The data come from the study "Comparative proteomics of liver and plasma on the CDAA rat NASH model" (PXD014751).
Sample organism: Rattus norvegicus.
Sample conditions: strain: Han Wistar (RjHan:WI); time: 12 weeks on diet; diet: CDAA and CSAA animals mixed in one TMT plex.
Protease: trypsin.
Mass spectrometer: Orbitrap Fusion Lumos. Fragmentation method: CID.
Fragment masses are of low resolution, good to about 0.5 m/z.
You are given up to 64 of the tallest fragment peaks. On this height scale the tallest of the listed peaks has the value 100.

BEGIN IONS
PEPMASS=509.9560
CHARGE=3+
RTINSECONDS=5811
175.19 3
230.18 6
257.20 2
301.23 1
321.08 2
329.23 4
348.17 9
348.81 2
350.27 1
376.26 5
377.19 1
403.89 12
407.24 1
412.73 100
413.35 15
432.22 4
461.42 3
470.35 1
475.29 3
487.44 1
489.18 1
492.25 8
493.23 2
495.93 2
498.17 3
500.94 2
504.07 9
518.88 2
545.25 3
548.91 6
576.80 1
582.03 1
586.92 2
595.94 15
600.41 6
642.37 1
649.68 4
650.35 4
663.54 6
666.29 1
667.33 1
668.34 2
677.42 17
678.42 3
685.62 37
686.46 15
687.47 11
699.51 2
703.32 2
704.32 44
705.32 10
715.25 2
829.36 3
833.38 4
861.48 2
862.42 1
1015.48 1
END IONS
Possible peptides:
1. [TMT6plex]-VYPDEK[TMT6plex]YR | 0.99
Mods: a TMT 6/10/11-plex tag on the N-terminus and a TMT 6/10/11-plex tag on K6
Molecular formula: C65[13C]8H112N14[15N]2O19
Precursor error: -2.4 ppm
Explained intensity: 60%
Cleavages seen: 6 of 7
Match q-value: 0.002
Measured neutral mass: 1526.846 Da
Peptide ends: one end was not made by the enzyme
Order not shown by the fragments: P3-D4
Peak assignments:
175.19,y1 +R
348.17,y3²⁺ +K[TMT6plex]Y
412.73,y4²⁺ +E
518.88,y6²⁺ +PD
600.41,y7²⁺ +Y
329.23,b1 +[TMT6plex]-V
492.25,b2 +Y
704.32,b4 +PD
833.38,b5 +E
595.94,b6²⁺ +K[TMT6plex]
403.89,y4-H2O²⁺
586.92,b6-H2O²⁺
677.42,b7²⁺ or y3-H2O
504.07,precursor-H2O³⁺
493.23,b2+i
705.32,b4+i